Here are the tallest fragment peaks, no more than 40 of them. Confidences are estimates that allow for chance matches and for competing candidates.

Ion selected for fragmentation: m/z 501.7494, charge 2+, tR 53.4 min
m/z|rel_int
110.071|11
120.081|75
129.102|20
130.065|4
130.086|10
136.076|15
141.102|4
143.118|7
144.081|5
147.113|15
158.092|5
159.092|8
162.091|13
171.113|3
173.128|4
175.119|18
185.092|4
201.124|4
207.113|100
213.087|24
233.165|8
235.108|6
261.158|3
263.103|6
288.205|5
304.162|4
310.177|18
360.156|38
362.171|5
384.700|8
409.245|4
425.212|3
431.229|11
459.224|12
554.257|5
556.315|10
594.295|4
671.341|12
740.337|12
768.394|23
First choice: SFPDFVYK, 99%
Modified residues: none
Chemical formula: C50H67N9O13
Theoretical neutral mass: 1001.4858 Da
Mass error: -1.6 ppm
Organism: Oryctolagus cuniculus
Residues whose order the peaks leave open: S1-F2
Fragment ions: 120.081 -> Imm-F, 129.102 -> y1-H2O, 130.086 -> y1-NH3, 136.076 -> Imm-Y, 147.113 -> y1, 185.092 -> int(PD-CO), 207.113 -> a2, 213.087 -> int(PD), 235.108 -> b2, 263.103 -> int(DF), 304.162 -> a3, 310.177 -> y2, 360.156 -> int(FPD), 362.171 -> int(DFV), 384.700 -> y6(2+), 409.245 -> y3, 459.224 -> int(PDFV), 556.315 -> y4, 671.341 -> y5, 768.394 -> y6

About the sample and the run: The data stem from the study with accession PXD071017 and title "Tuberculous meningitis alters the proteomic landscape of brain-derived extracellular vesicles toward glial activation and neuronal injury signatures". The sample analysed here came from Oryctolagus cuniculus. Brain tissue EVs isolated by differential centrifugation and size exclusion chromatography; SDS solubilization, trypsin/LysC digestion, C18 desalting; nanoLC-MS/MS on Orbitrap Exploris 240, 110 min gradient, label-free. Sample conditions: material: brain-derived extracellular vesicles. The protein sample was treated with trypsin for digestion. MS/MS acquired on Orbitrap Exploris 240.